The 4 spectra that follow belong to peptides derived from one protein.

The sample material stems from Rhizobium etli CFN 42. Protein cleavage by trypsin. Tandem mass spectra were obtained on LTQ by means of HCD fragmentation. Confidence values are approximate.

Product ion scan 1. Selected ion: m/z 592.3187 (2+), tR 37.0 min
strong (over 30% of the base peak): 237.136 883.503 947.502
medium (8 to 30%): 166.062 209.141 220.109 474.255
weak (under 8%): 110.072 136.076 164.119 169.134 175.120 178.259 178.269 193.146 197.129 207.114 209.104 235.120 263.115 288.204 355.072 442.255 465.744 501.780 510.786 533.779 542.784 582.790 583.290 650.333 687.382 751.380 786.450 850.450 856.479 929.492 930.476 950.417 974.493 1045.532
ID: VHPVTNTIM(+15.99)R
ID confidence: 0.99
Matched peaks: {"110.072": "immonium H", "169.134": "int(PV-CO)", "175.120": "y1+", "197.129": "int(PV)", "209.141": "a2+", "235.120": "int(HP)", "237.136": "b2+", "442.255": "y8-CH4SO++", "465.744": "y8-NH3++", "474.255": "y8++", "510.786": "y9-CH4SO++", "533.779": "y9-H2O++", "542.784": "y9++", "650.333": "y5+", "687.382": "y6-CH4SO+", "751.380": "y6+", "786.450": "y7-CH4SO+", "850.450": "y7+", "883.503": "y8-CH4SO+", "929.492": "y8-H2O+", "930.476": "y8-NH3+", "947.502": "y8+"}

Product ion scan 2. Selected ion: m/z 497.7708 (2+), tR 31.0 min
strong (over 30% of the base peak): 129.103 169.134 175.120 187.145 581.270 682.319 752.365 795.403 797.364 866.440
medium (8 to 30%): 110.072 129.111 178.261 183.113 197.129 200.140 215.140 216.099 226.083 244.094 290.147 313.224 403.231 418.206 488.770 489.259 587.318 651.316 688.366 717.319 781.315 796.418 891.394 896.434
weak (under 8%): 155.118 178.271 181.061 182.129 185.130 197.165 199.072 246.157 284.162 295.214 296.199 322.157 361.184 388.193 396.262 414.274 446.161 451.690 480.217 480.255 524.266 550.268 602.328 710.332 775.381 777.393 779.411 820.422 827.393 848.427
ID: KALTYGADR
ID confidence: 0.99
Matched peaks: {"175.120": "y1+", "182.129": "b2-H2O+", "183.113": "b2-NH3+", "185.130": "int(AL)", "187.145": "int(LT-CO)", "197.129": "int(LT-H2O)", "200.140": "b2+", "215.140": "int(LT)", "290.147": "y2+", "295.214": "b3-H2O+", "296.199": "b3-NH3+", "313.224": "b3+", "361.184": "y3+", "396.262": "b4-H2O+", "414.274": "b4+", "418.206": "y4+", "488.770": "precursor-H2O++", "489.259": "precursor-NH3++", "581.270": "y5+", "682.319": "y6+", "688.366": "b7-NH3+", "777.393": "y7-H2O+", "795.403": "y7+", "820.422": "b8+", "848.427": "y8-H2O+", "866.440": "y8+"}
Probable second peptide in the scan: NETTM(+15.99)IDR, 2+, precursor 498.23. Ions: b2+ 244.094, y3+ 403.231, y4+ 550.268, y5+ 651.316, y6+ 752.365

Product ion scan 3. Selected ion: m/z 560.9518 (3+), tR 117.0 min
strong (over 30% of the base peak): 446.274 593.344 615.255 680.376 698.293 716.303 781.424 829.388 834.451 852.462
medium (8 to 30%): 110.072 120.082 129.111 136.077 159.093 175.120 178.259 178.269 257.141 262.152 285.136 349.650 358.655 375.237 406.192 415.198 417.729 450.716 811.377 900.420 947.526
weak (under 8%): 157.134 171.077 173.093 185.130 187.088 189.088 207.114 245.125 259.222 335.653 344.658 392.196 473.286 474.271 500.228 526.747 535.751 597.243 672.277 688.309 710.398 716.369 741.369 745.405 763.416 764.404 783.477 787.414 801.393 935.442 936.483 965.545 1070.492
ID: HFAGSDTLATSFALSR
ID confidence: 0.99
Matched peaks: {"110.072": "immonium H", "120.082": "immonium F", "157.134": "int(LA-CO)", "171.077": "int(TS-H2O)", "173.093": "int(AT)", "175.120": "y1+", "185.130": "int(LA)", "189.088": "int(TS)", "245.125": "y2-NH3+", "257.141": "a2+", "262.152": "y2+", "285.136": "b2+", "349.650": "b7-H2O++", "358.655": "b7++", "375.237": "y3+", "406.192": "b8-H2O++", "415.198": "b8++", "417.729": "y8-H2O++", "446.274": "y4+", "450.716": "b9++", "474.271": "y9-H2O++", "500.228": "b5+", "535.751": "b11-H2O++", "593.344": "y5+", "597.243": "b6-H2O+", "615.255": "b6+", "680.376": "y6+", "688.309": "a7+", "698.293": "b7-H2O+", "716.303": "b7+", "763.416": "y7-H2O+", "764.404": "y7-NH3+", "781.424": "y7+", "801.393": "a8+", "811.377": "b8-H2O+", "829.388": "b8+", "834.451": "y8-H2O+", "852.462": "y8+", "900.420": "b9+", "965.545": "y9+", "1070.492": "b11-H2O+"}

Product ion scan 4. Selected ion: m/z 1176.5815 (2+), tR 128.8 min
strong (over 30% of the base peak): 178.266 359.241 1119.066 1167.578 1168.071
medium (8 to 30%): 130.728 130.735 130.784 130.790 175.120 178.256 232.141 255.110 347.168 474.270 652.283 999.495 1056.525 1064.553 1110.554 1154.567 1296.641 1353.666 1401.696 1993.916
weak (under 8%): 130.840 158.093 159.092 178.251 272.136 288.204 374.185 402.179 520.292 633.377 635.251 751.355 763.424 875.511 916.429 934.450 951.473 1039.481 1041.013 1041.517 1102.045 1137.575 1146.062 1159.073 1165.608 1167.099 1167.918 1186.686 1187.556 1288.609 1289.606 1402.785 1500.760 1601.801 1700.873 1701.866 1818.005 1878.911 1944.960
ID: DRHGGEVTVLTMGPPMAEDALR
ID confidence: 0.99
Matched peaks: {"158.093": "y1-NH3+", "175.120": "y1+", "255.110": "b2-NH3+", "272.136": "b2+", "288.204": "y2+", "359.241": "y3+", "474.270": "y4+", "635.251": "b6-NH3+", "652.283": "b6+", "751.355": "b7+", "934.450": "b9-NH3+", "951.473": "b9+", "999.495": "y9+", "1039.481": "y10-NH3+", "1041.013": "y20++", "1041.517": "y20++ iso1", "1056.525": "y10+", "1064.553": "b10+", "1110.554": "y21-NH3++", "1119.066": "y21++", "1165.608": "b11+", "1167.578": "precursor-H2O++", "1168.071": "precursor-NH3++", "1187.556": "y11+", "1288.609": "y12+", "1289.606": "y12+ iso1", "1296.641": "b12+", "1353.666": "b13+", "1401.696": "y13+", "1500.760": "y14+", "1601.801": "y15+", "1700.873": "y16+", "1701.866": "y16+ iso1", "1878.911": "b18+", "1993.916": "b19+"}

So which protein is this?
Protein FixA (RHE_PD00224, Q8KIN8).

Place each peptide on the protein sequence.
VHPVTNTIMR (18-27), DRHGGEVTVLTMGPPMAEDALR (50-71), KALTYGADR (72-80), HFAGSDTLATSFALSR (88-103).

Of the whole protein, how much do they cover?
Residues covered: 57; residues in the protein: 282; coverage: 20%.